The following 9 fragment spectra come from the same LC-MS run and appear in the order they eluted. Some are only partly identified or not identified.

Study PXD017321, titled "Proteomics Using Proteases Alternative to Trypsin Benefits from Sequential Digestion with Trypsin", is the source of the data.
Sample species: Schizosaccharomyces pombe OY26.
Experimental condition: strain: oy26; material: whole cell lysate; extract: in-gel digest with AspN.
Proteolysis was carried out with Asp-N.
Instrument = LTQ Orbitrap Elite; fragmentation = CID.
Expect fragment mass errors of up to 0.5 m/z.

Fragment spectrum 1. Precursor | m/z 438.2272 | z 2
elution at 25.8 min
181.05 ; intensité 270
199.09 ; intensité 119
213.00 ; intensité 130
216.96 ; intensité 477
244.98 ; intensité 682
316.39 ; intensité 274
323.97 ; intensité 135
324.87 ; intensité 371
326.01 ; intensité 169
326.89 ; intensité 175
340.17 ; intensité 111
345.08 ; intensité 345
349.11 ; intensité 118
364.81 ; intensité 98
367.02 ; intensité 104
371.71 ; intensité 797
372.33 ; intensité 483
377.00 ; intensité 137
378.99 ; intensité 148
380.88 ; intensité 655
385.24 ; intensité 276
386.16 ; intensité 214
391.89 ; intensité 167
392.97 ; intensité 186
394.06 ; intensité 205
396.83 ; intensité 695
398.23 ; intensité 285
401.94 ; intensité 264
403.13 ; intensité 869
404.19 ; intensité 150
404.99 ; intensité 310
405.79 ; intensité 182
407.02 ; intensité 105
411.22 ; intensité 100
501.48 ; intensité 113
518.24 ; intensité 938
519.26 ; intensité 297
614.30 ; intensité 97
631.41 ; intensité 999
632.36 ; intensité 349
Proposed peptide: DEIDQKK
Estimated confidence: 98%
Share of listed intensity explained: 49%
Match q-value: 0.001
Peak labels:
mz,ion
216.96,a2
244.98,b2
316.39,y5++
340.17,b3-H2O
380.88,y6++
385.24,y3-H2O
403.13,y3
404.19,y3 isotope
518.24,y4
519.26,y4 isotope
614.30,y5-NH3
631.41,y5
632.36,y5 isotope

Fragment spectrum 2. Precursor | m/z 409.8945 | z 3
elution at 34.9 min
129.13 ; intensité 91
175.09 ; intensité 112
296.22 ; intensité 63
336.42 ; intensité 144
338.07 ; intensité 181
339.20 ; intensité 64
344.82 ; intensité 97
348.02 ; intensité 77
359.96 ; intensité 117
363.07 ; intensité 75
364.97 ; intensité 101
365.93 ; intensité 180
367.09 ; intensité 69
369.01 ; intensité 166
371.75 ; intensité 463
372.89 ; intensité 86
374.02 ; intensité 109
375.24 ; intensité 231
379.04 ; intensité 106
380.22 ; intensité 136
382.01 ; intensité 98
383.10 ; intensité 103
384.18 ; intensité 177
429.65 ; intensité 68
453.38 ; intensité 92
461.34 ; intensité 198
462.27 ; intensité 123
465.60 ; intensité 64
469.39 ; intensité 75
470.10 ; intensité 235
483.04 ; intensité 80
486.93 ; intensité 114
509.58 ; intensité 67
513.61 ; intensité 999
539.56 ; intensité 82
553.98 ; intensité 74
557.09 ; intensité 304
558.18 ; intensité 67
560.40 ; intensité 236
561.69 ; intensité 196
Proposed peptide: DPRVATNVDLK
Estimated confidence: 60%
Could also be: none of these [40%]
Peak labels:
mz,ion
129.13,y1-H2O
371.75,y10+++
375.24,y3
557.09,y10++

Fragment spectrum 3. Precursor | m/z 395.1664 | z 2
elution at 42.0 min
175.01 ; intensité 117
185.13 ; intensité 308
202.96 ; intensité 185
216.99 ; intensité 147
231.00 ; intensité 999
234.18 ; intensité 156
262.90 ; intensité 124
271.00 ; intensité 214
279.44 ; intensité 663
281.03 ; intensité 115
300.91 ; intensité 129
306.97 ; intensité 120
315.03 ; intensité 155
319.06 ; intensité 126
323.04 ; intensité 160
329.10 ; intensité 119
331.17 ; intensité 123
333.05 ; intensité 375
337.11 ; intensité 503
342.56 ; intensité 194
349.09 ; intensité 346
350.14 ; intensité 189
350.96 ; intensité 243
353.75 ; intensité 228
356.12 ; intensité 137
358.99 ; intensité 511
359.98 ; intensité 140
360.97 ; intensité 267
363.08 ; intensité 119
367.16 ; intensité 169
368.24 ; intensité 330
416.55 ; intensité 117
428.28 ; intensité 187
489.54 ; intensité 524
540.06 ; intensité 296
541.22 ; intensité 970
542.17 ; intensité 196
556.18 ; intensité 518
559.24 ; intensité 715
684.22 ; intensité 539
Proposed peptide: DDPEVQS
Estimated confidence: 80%
Could also be: none of these [20%]
Peak labels:
mz,ion
202.96,a2
216.99,y2-NH3
231.00,b2
234.18,y2
333.05,y3
556.18,b5
559.24,y5
684.22,b6

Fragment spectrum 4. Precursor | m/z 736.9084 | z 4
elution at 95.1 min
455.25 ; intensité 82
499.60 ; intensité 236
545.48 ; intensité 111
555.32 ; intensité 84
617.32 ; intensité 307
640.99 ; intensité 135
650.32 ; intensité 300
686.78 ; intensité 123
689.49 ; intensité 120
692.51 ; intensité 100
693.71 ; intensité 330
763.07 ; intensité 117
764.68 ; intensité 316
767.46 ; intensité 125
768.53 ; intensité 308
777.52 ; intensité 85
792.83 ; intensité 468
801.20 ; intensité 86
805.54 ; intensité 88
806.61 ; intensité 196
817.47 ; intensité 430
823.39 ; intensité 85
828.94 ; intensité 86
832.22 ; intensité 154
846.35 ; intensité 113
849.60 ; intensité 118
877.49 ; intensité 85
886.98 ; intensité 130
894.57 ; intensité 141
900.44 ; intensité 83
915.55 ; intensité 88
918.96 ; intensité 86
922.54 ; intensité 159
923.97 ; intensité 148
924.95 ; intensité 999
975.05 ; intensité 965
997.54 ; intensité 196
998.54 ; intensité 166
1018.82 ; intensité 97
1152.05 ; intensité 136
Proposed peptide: DSIPGVKSAKAAGMHVIWVPDAAIKNLVG
Estimated confidence: 90%
Share of listed intensity explained: 40%
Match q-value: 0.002
Peak labels:
mz,ion
555.32,b17+++
617.32,b18+++
650.32,b19+++
767.46,y8-H2O or b8-NH3
768.53,b23+++ or y8-NH3
792.83,y23+++
832.22,b17++
877.49,y26+++
900.44,y9
924.95,b18++
997.54,y10
1152.05,b23++

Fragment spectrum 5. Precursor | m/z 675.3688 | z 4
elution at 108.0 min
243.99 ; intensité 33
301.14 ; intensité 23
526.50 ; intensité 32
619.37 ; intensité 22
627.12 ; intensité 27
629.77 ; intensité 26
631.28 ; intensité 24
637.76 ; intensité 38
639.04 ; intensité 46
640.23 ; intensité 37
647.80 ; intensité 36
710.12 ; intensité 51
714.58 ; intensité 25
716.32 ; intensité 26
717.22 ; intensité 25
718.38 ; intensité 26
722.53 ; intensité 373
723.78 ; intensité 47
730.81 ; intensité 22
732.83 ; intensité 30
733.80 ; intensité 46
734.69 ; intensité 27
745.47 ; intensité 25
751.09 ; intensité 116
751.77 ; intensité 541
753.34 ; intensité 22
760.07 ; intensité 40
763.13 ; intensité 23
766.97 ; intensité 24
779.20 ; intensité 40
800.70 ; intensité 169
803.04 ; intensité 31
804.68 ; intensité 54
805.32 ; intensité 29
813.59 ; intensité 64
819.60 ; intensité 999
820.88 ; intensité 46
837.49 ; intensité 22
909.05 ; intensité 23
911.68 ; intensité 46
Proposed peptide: no reliable match

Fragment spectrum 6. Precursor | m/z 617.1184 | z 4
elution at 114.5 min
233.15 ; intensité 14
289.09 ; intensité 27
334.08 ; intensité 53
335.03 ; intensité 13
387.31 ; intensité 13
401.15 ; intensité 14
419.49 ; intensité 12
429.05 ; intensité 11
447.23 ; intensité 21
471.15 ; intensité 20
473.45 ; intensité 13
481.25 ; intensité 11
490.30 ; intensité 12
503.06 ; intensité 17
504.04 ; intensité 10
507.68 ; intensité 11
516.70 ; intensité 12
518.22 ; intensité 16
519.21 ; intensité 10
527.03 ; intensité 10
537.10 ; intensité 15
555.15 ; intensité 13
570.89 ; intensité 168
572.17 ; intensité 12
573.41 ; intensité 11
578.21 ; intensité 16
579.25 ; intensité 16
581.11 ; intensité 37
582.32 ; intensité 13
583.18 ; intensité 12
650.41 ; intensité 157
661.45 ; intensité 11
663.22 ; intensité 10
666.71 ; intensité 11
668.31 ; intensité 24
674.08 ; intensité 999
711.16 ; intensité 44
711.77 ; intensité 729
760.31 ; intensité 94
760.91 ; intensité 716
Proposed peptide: no confident match

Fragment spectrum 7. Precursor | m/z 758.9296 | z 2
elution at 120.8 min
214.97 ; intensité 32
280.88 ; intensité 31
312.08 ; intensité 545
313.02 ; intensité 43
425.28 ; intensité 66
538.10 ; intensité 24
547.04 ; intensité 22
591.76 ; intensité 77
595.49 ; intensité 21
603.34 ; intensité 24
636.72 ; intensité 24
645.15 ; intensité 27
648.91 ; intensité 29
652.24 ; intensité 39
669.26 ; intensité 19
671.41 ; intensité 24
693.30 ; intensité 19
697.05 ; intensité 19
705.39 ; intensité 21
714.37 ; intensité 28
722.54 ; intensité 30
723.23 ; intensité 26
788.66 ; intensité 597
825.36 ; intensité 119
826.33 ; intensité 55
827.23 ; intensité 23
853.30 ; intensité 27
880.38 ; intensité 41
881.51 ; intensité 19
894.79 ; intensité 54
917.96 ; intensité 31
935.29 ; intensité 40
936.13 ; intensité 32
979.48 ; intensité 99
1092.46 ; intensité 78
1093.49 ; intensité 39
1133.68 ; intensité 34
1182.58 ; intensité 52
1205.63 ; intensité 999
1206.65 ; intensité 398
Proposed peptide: DAPAHQLFVLLPPV
Estimated confidence: 90%
Share of listed intensity explained: 60%
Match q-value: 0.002
Peak labels:
mz,ion
214.97,y2
312.08,y3
425.28,y4
705.39,a7
880.38,b8
881.51,b8 isotope
979.48,b9
1092.46,b10
1093.49,b10 isotope
1205.63,b11
1206.65,b11 isotope

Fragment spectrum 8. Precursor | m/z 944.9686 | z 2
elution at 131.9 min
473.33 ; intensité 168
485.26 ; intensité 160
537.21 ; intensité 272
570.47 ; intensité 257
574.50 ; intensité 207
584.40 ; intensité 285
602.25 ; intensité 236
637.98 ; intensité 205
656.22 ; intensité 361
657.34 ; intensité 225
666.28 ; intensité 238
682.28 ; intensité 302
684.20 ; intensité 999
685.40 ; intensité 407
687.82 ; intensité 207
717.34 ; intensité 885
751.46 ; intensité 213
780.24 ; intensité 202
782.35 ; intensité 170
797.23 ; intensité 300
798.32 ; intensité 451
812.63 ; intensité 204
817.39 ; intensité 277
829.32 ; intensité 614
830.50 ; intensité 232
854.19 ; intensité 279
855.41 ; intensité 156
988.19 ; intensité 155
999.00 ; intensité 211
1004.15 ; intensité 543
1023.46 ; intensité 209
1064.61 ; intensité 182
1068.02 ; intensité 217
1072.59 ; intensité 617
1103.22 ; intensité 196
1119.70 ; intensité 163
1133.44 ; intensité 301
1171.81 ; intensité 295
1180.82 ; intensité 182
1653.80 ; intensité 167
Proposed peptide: no reliable match

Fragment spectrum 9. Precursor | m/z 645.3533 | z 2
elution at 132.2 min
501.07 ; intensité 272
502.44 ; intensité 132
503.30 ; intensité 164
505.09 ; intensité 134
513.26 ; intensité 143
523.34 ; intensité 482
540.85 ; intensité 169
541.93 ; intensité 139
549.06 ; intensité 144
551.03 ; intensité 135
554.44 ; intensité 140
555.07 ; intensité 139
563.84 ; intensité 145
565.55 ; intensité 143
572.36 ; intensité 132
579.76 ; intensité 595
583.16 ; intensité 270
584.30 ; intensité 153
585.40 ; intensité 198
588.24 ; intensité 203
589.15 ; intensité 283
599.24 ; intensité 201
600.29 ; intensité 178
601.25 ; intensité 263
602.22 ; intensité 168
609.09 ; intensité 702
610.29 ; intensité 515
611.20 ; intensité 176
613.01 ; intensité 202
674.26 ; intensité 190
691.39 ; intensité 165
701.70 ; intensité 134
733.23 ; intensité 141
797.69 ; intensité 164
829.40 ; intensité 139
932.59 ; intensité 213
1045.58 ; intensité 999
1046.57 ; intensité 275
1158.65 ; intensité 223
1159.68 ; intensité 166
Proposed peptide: TKSGSGSQQALLI
Estimated confidence: 40%
Could also be: DPSVLQEYLLI [10%]; none of these [50%]
Peak labels (first sequence):
mz,ion
523.34,b11++
579.76,b12++
588.24,b7-NH3
733.23,b8
829.40,y8
932.59,b10
1045.58,b11
1046.57,b11 isotope
1158.65,b12
1159.68,b12 isotope